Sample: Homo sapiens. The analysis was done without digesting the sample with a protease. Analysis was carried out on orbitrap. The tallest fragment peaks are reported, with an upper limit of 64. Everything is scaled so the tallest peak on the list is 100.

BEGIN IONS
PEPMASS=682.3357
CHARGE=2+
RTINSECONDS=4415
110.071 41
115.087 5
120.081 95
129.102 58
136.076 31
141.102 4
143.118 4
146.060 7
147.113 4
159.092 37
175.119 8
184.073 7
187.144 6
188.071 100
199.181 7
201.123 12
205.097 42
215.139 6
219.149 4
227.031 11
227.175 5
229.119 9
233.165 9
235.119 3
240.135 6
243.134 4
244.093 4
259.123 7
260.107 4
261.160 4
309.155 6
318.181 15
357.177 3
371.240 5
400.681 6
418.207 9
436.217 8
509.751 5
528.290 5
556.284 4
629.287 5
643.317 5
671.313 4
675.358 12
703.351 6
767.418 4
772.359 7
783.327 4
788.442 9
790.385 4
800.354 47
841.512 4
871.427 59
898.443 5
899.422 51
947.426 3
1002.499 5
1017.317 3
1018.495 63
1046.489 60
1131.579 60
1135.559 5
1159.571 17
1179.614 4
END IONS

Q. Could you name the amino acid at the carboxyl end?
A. The residue is tryptophan (W).

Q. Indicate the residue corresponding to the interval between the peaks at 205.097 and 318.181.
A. They sit 113.084 apart, and that matches leucine or isoleucine (L/I) (residue mass 113.084).

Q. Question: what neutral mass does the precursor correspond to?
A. The value is 1362.657 Da, the product of (m/z − 1.00728) and 2.

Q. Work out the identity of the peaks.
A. 205.097: y1 +W, 318.181: y2 +L, 1135.559: y9, 229.119: b2 +VE, 629.287: b5 +DER, 800.354: b7 +GN, 400.681: b7 2+, 899.422: b8 +V, 1046.489: b9 +F, 1159.571: b10 +L, 783.327: b7-NH3, 201.123: a2, 772.359: a7, 871.427: a8, 1018.495: a9, 1131.579: a10, 418.207: GNVF internal, 120.081: imm F, 159.092: imm W

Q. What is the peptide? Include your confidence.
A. VEDERGNVFLW
How sure: 0.99

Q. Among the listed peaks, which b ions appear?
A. b2, b5, b7, b8, b9 and b10.